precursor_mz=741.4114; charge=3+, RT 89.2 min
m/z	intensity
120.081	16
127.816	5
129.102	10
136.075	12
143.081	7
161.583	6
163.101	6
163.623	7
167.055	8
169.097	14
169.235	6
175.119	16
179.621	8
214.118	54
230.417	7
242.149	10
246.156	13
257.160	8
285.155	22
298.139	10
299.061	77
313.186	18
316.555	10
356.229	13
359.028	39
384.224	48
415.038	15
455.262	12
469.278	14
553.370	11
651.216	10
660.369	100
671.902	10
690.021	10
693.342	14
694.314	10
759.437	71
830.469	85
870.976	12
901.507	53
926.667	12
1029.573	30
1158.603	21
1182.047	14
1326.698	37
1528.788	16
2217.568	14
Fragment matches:
175.119,y(1) +R
246.156,y(2) +A
660.369,y(6)
759.437,y(7) +V
830.469,y(8) +A
901.507,y(9) +A
1029.573,y(10) +Q
1158.603,y(11) +E
1326.698,y(13) +PA
143.081,b(2) +AA
214.118,b(3) +A
285.155,b(4) +A
384.224,b(5) +V
455.262,b(6) +A
257.160,a(4)
356.229,a(5)
169.097,internal-PA
242.149,internal-AAV
298.139,internal-PAE
313.186,internal-AAAV
Peptide candidates:
1. AAAAVALLTNPAEQAAVTAELAR	0.99
Calculated monoisotopic mass: 2221.2066 Da
Explained intensity: 63%
Bond coverage: 14 of 22
Species: Candidatus Thiodictyon
Order taken from the database: L7-N10, P11-A12, T18-L21

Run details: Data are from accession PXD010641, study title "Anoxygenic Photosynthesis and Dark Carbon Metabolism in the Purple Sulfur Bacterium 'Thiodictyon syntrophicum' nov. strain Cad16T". Sample organism: Candidatus Thiodictyon syntrophicum str. Cad16. Recorded for this sample: strain: Cad16T; genome: GCA_002813775.1; material: cells from in situ dialysis bag culture; medium: autotrophic Pfennig's medium II; setting: Lake Cadagno chemocline, in situ. The proteins underwent trypsin digestion. Instrument: Q Exactive; fragmentation: HCD.